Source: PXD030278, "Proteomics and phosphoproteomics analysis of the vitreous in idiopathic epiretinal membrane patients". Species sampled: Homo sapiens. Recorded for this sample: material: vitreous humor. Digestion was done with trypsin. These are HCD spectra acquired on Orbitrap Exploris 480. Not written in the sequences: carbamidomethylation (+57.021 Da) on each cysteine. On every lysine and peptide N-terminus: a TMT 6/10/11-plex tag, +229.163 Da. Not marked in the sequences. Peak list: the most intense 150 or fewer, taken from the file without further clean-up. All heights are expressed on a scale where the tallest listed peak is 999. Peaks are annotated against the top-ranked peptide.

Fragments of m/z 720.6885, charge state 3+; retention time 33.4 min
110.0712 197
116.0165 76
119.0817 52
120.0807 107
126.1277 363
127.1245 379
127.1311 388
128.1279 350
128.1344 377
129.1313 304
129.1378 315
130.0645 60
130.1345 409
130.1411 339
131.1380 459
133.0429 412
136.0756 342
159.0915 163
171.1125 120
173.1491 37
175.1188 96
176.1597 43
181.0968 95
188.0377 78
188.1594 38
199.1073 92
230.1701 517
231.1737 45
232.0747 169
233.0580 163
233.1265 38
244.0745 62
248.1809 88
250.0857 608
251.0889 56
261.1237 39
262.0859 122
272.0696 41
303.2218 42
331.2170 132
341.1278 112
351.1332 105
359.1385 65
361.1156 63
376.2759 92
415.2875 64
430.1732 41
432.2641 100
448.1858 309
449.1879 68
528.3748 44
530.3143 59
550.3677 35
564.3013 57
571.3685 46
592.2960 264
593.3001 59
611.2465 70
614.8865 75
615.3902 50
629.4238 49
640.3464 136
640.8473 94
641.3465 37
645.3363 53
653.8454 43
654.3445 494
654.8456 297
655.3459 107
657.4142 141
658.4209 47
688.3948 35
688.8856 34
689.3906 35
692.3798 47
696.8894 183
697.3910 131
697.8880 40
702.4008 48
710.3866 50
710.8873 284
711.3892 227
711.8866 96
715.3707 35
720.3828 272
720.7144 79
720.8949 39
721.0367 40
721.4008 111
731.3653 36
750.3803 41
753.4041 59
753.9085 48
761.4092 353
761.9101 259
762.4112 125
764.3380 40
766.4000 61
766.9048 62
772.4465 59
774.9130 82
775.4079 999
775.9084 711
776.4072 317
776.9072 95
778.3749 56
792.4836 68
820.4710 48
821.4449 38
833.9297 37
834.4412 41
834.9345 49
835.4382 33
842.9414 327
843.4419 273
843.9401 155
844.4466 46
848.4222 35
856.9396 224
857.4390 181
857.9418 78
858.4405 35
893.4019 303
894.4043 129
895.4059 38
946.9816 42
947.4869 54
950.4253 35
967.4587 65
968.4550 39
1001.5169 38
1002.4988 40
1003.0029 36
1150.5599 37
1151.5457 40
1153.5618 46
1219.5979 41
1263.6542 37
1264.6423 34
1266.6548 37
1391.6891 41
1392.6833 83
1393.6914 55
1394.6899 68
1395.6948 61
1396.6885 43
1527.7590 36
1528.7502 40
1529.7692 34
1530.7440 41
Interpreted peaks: {"775.41": "b9++", "775.91": "b9++ M+1", "250.09": "y2", "230.17": "tag ion", "654.34": "b7++", "131.14": "reporter", "133.04": "imm(C(cam))", "130.13": "reporter", "127.13": "reporter", "127.12": "reporter", "128.13": "reporter", "126.13": "reporter", "128.13": "reporter", "136.08": "imm(Y)", "130.14": "reporter", "776.41": "b9++ M+2", "129.14": "reporter", "448.19": "y4", "129.13": "reporter", "893.40": "b5", "654.85": "b7++ M+1", "710.89": "b8++", "592.30": "b3", "711.39": "b8++ M+1", "856.94": "b10++", "857.44": "b10++ M+1", "232.07": "y2-H2O", "159.09": "imm(W)", "657.41": "int GKLE", "331.22": "b1", "894.40": "b5 M+1", "262.09": "int TC", "171.11": "int PT-CO", "341.13": "int PTC-H2O", "655.35": "b7++ M+2", "351.13": "y3", "432.26": "b2", "711.89": "b8++ M+2", "181.10": "int PT-H2O", "776.91": "b9++ M+3", "199.11": "int PT", "857.94": "b10++ M+2", "611.25": "y5", "449.19": "y4 M+1", "359.14": "int PTC", "415.29": "int GK", "766.90": "b9-H2O++ M+1", "244.07": "int TC-H2O", "766.40": "b9-H2O++", "593.30": "b3 M+1", "530.31": "int DGK", "564.30": "a3", "778.37": "b4", "251.09": "y2 M+1", "947.49": "b12-H2O++ M+1", "645.34": "b7-H2O++", "658.42": "int GKLE M+1", "231.17": "tag ion M+1", "303.22": "a1", "946.98": "b12-H2O++", "430.17": "y4-H2O", "750.38": "a4", "261.12": "int YP", "233.13": "int YP-CO", "895.41": "b5 M+2", "858.44": "b10++ M+3", "848.42": "b10-NH3++", "950.43": "b6"}
Proposed peptide: TTCWDGKLEYPTCA
How sure: confident
PTMs: only the fixed ones
Monoisotopic mass: 2159.0433 Da
Matched intensity: 68%
Backbone bonds with an ion: 12 of 13
Precursor neutral mass: 2159.044 Da
Termini: one end was not made by the enzyme
Residues whose order the peaks leave open: C13-A14